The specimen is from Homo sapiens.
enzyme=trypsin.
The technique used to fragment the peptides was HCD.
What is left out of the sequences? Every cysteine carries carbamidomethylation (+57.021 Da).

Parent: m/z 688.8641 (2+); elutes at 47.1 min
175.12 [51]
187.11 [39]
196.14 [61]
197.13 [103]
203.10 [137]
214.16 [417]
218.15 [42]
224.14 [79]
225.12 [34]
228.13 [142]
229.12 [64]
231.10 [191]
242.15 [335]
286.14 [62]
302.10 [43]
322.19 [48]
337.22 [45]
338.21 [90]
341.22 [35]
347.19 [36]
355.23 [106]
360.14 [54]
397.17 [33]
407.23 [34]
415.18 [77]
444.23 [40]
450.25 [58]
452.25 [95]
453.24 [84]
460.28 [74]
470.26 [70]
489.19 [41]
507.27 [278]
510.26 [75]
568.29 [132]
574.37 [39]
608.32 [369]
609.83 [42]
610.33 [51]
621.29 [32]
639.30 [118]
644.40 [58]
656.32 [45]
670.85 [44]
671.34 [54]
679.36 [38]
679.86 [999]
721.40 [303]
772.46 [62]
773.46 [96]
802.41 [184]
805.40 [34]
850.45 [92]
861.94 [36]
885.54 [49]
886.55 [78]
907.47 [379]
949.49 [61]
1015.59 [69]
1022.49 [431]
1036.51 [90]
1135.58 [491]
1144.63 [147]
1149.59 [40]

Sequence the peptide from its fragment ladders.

Precursor neutral mass is 1375.714 Da (m/z 688.8641, charge state 2+).

From the C-terminus, the y series, with water plus one proton (19.018) as its origin:
y1 175.12: +156.10 = R
y2 322.19: +147.07 = F
y ion 450.25: +128.06 = possibly Q, or A + G (order not shown)
y ion 507.27: +57.02 = G
y ion 608.32: +101.05 = T
y ion 721.40: +113.08 = L/I
y ion 850.45: +129.05 = E
y ion 907.47: +57.02 = G
y ion 1022.49: +115.02 = a mass that would fit D
y ion 1135.58: +113.09 = L/I
Whole peptide (MH+) minus the last y ion: 241.14 = possibly L/I + Q (order not shown)

Series: b; read from: N-terminus; start: a proton (1.007):
b2 242.15: +241.14 = possibly L/I + Q (order not shown)
b3 355.23: +113.08 = L/I
b4 470.26: +115.03 = a mass that would fit D
b ion 656.32: +186.06 = possibly W, or A + D, or E + G (order not shown)

These singly charged ions give only part of the sequence: {241.14}L{115.03}GELTG{128.06}FR. L stands for leucine or isoleucine, which have the same mass.

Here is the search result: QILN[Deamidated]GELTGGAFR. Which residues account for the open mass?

241.14 Da is QI, whose residues add up to 241.143.
115.03 Da is N[Deamidated], whose residues add up to 115.027.
128.06 Da is GA, whose residues add up to 128.059.
Its calculated mass is 1375.710 Da, and the precursor gives 1375.714.

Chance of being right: 99%
Interpreted peaks: 679.86 (precursor-H2O 2+); 1135.58 (y11); 1022.49 (y10); 214.16 (a2); 907.47 (y9); 608.32 (y6); 242.15 (b2); 721.40 (y7); 507.27 (y5); 568.29 (y11 2+); 639.30 (b6-NH3); 355.23 (b3); 452.25 (b4-H2O); 850.45 (y8); 338.21 (b3-NH3); 453.24 (b4-NH3); 224.14 (b2-H2O); 415.18 (int(LN[Deamidated]GE)); 510.26 (b5-NH3); 470.26 (b4); 229.12 (int(LN[Deamidated])); 286.14 (int(LN[Deamidated]G)); 450.25 (y4); 175.12 (y1); 322.19 (y2); 337.22 (b3-H2O); 656.32 (b6); 302.10 (int(N[Deamidated]GE)); 225.12 (b2-NH3)